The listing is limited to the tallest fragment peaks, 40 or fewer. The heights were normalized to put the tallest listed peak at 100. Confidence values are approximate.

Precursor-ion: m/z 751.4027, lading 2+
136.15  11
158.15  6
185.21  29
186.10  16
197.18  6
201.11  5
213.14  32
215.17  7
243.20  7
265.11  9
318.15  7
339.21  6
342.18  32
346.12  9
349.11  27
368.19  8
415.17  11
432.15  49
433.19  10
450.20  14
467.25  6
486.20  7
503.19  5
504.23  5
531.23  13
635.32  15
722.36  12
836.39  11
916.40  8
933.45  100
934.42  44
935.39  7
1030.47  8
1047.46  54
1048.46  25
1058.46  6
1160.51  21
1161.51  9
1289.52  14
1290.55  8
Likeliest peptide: VIEINPNSPSLYR
Conf.: 0.99
Not ruled out: none
Molecular formula: C67H108N18O21 | Calculated monoisotopic mass: 1500.7936 Da | Intensity explained: 65% | Cleavages seen: 7 of 12 | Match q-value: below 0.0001
Interpreted peaks:
y5	635.32
y6	722.36
y7	836.39
y8	933.45
y8++	467.25
y9	1047.46
y10	1160.51
y11	1289.52
b2	213.14
b3	342.18
y1-NH3	158.15
y8-NH3	916.40
y9-NH3	1030.47
a2	185.21
imm Y	136.15
y8 M+1	934.42
y9 M+1	1048.46
y10 M+1	1161.51
y11 M+1	1290.55

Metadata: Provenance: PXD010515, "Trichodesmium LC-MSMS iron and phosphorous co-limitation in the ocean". This sample is of Trichodesmium erythraeum IMS101 origin. Conditions of this sample: strain: IMS101. The peptides come from proteins digested with trypsin. Which instrument? Orbitrap Fusion. Expect fragment mass errors of up to 0.5 m/z.